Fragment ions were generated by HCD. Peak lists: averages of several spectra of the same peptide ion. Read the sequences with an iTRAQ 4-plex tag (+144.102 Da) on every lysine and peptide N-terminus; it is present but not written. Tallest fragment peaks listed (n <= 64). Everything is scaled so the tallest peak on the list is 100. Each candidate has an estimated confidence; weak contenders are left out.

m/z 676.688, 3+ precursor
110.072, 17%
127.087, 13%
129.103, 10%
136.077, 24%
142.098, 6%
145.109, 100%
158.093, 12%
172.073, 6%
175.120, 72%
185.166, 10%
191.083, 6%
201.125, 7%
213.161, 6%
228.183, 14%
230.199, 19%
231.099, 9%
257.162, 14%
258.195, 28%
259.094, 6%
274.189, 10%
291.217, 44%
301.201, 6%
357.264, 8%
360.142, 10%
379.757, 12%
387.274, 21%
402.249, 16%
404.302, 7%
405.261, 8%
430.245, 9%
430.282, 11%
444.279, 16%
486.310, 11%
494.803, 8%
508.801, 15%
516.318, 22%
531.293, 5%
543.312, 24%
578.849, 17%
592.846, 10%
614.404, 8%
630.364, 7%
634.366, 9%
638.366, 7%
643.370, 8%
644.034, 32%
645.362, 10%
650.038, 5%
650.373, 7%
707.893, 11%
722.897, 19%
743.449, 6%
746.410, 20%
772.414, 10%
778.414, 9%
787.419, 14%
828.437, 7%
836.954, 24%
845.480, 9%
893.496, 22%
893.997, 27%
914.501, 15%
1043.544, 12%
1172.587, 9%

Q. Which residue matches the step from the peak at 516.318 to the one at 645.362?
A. That is a gap of 129.044, so it matches glutamate (E) (residue mass 129.043).

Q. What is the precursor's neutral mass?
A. Result 2027.042 Da; calc: (m/z − 1.00728) × 3.

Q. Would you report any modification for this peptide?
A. Yes. The peptide carries the following: phosphorylation on S7.

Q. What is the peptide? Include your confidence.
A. IVEKEES(ph)VTEEIVR
Match confidence: 0.99

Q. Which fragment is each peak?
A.
* 175.12 = y1+
* 274.19 = y2+
* 387.27 = y3+
* 516.32 = y4+
* 645.36 = y5+
* 746.41 = y6+
* 845.48 = y7+
* 258.20 = b1+
* 357.26 = b2+
* 486.31 = b3+
* 379.76 = b4++
* 444.28 = b5++
* 508.80 = b6++
* 158.09 = y1-NH3+
* 257.16 = y2-NH3+
* 914.50 = y8-H3PO4+
* 1043.54 = y9-H3PO4+
* 1172.59 = y10-H3PO4+
* 722.90 = y11-H3PO4++
* 787.42 = y12-H3PO4++
* 836.95 = y13-H3PO4++
* 543.31 = b7-H3PO4++
* 592.85 = b8-H3PO4++
* 643.37 = b9-H3PO4++
* 707.89 = b10-H3PO4++
* 772.41 = b11-H3PO4++
* 230.20 = a1+
* 644.03 = prec-H3PO4+++
* 185.17 = int. IV-CO
* 201.13 = int. VT
* 213.16 = int. IV
* 231.10 = int. TE
* 259.09 = int. EE
* 360.14 = int. TEE
* 402.25 = int. EK
* 531.29 = int. EKE
* 630.36 = int. VEKE
* 145.11 = cleaved tag

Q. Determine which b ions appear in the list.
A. b1, b2, b3, b4, b5 and b6.

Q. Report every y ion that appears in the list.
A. y1, y2, y3, y4, y5, y6 and y7.

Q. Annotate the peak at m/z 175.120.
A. Peak at m/z 175.120, assigned y1+: the last residue (R), charge 1+.